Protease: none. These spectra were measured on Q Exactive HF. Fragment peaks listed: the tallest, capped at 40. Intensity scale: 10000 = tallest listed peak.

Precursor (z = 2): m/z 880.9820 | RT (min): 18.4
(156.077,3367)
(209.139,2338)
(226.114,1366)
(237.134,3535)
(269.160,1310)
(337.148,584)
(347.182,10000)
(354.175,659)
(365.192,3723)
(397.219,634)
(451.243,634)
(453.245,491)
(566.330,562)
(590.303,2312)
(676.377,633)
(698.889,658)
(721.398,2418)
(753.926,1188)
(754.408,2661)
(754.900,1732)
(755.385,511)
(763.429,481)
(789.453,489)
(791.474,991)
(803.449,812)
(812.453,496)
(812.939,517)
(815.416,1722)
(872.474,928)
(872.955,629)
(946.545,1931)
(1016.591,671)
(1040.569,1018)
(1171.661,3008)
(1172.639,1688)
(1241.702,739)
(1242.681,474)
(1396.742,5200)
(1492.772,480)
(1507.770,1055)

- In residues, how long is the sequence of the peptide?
  Residues: 15.

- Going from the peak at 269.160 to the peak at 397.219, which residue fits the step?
  A residue mass of 128.059, that of glutamine (Q), matches the observed gap of 128.059.

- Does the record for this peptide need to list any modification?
  No, none to report.

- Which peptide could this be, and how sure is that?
  HVQPQPQPKPQVQLH
Confidence in the match: 0.99

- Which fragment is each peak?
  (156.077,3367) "y1"
(209.139,2338) "a2"
(226.114,1366) "none"
(237.134,3535) "b2"
(269.160,1310) "y2"
(337.148,584) "none"
(347.182,10000) "b3-H2O"
(354.175,659) "int(QPQ)"
(365.192,3723) "b3"
(397.219,634) "y3"
(451.243,634) "none"
(453.245,491) "int(VQPQ)"
(566.330,562) "int(PQVQL)"
(590.303,2312) "b5"
(676.377,633) "int(PQPQPK)"
(698.889,658) "y12 2+"
(721.398,2418) "y6"
(753.926,1188) "none"
(754.408,2661) "y13-NH3 2+"
(754.900,1732) "none"
(755.385,511) "none"
(763.429,481) "none"
(789.453,489) "none"
(791.474,991) "none"
(803.449,812) "b14 2+"
(812.453,496) "y14 2+"
(812.939,517) "none"
(815.416,1722) "b7"
(872.474,928) "prec-NH3 2+"
(872.955,629) "none"
(946.545,1931) "y8"
(1016.591,671) "none"
(1040.569,1018) "b9"
(1171.661,3008) "y10"
(1172.639,1688) "none"
(1241.702,739) "none"
(1242.681,474) "none"
(1396.742,5200) "none"
(1492.772,480) "none"
(1507.770,1055) "none"

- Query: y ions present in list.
  y1, y2, y3, y6, y8, y10, y12 and y14.

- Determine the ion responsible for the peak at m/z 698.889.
  That peak, m/z 698.889, is y12 2+: the last 12 residues (PQPQPKPQVQLH), charge 2+.

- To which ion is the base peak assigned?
  The peak at m/z 347.182 comes from b3-H2O, that is, the first 3 residues (HVQ), charge 1+ after loss of water.

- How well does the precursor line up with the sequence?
  Theory gives m/z 880.9814; the error is then +0.7 ppm.